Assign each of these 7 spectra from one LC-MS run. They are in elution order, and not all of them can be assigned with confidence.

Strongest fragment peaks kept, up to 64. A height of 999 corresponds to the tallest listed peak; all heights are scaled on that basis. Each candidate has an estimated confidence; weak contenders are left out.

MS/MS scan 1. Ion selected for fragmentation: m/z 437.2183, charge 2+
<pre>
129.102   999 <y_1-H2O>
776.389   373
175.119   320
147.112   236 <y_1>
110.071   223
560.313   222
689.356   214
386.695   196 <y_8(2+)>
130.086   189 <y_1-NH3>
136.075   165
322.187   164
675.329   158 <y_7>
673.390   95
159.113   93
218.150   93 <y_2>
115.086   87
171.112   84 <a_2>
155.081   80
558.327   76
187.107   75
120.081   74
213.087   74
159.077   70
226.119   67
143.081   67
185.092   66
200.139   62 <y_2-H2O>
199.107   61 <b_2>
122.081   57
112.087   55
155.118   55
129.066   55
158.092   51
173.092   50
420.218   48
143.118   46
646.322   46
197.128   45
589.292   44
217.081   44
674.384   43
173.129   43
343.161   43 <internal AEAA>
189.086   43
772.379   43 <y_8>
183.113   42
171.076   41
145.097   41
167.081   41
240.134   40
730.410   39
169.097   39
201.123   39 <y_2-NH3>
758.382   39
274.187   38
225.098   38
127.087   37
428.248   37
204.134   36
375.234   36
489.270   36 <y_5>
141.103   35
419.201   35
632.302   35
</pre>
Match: TPDAEAAAK, 0.99

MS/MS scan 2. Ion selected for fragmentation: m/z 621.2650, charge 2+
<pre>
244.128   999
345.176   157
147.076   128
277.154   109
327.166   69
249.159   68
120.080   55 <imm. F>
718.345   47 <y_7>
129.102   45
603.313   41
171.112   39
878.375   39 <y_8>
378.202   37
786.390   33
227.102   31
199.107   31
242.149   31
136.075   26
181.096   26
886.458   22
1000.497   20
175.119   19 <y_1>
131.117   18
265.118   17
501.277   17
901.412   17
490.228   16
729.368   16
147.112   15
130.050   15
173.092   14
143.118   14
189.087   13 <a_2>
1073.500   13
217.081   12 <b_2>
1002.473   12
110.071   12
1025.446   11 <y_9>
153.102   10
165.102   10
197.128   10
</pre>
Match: DTFC[Carbamidomethyl]GANEATR, 0.70

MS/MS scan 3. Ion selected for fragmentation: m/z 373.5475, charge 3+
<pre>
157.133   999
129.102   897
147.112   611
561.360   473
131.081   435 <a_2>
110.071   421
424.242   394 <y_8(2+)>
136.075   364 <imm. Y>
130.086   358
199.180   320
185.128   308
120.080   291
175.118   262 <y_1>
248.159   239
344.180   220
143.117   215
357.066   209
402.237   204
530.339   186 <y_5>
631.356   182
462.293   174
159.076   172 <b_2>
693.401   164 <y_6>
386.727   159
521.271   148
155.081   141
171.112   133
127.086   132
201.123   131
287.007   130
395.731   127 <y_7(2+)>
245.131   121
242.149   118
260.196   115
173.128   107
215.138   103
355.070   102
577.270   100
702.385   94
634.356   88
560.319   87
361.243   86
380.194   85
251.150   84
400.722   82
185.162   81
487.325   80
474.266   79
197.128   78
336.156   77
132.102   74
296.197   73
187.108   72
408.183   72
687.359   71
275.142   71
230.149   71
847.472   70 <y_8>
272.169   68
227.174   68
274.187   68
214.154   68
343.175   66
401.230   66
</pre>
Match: SAIGPYKGGLR, 0.90

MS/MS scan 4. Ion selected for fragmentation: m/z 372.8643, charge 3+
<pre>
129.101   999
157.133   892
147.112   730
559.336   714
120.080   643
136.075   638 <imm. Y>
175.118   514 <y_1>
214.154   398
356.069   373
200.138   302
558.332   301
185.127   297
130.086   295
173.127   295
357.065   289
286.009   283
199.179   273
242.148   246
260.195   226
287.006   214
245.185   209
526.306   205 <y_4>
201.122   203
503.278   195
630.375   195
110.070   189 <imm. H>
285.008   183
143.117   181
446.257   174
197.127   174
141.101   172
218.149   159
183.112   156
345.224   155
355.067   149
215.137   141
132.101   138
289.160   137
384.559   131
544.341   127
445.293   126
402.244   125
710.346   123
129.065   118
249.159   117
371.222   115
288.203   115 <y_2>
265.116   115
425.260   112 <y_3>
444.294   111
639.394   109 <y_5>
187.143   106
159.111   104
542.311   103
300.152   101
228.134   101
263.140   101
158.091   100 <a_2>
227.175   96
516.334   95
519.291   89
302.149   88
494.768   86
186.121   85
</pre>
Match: GQEYLTHLR, 0.80

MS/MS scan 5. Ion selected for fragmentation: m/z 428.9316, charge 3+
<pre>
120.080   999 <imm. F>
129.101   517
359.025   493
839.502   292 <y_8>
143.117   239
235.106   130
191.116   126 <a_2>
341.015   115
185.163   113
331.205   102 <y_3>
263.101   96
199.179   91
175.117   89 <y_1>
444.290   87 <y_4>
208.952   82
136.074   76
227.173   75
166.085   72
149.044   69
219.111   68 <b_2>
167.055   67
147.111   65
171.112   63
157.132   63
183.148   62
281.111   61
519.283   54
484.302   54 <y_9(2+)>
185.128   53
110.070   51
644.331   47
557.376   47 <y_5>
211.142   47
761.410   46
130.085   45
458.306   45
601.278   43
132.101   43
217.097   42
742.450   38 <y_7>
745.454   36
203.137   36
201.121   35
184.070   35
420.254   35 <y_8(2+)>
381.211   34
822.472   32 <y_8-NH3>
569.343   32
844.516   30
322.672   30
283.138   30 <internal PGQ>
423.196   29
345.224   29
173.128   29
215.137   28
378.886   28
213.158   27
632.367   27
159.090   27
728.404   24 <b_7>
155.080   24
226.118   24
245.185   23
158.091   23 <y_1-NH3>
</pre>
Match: FAVKPGQLIGVR, 0.99

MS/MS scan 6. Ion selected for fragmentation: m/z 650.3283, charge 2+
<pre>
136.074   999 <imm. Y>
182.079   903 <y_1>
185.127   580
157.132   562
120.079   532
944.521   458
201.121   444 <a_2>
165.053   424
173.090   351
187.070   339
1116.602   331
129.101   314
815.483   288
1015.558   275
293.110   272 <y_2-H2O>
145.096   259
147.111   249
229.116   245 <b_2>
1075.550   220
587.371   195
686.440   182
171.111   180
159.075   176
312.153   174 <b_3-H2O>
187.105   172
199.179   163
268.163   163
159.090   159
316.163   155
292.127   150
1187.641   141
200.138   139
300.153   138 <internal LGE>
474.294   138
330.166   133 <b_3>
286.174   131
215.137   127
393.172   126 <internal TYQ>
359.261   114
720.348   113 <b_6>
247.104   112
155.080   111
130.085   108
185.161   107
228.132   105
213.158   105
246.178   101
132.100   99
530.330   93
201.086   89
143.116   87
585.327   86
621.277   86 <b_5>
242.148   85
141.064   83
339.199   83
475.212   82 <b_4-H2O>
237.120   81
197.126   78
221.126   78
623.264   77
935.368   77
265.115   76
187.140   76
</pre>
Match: DLTYQVVLGEY, 0.99

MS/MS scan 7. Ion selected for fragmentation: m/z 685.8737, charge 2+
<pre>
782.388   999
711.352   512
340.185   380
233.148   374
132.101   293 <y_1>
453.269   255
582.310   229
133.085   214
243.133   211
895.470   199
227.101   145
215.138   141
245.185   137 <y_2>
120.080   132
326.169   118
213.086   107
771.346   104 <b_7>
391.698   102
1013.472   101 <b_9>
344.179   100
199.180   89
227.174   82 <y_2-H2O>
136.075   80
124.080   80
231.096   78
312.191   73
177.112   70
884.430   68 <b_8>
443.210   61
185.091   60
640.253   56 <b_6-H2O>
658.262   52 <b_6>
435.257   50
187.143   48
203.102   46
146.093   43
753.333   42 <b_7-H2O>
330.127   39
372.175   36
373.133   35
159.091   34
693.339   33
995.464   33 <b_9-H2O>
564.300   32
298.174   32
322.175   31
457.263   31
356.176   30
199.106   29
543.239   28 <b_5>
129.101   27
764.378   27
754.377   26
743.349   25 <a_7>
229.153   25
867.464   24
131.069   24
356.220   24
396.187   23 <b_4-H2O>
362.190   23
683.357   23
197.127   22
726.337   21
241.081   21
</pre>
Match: EGVQEDILEILL, 0.90

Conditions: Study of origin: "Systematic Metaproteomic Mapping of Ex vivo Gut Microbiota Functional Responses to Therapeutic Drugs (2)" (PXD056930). The study tests how 312 therapeutic compounds affect the metaproteomes of six ex vivo cultured human gut microbiota, looking at functional redundancy and antimicrobial resistance proteins. This deposit holds two label-free runs from the drug-screen plates. Experimental condition: organism: human gut metagenome; material: feces (ex vivo cultured gut microbiota). Proteins were subjected to digestion with trypsin. For these measurements the instrument was Orbitrap Exploris 480 and fragmentation was done by HCD.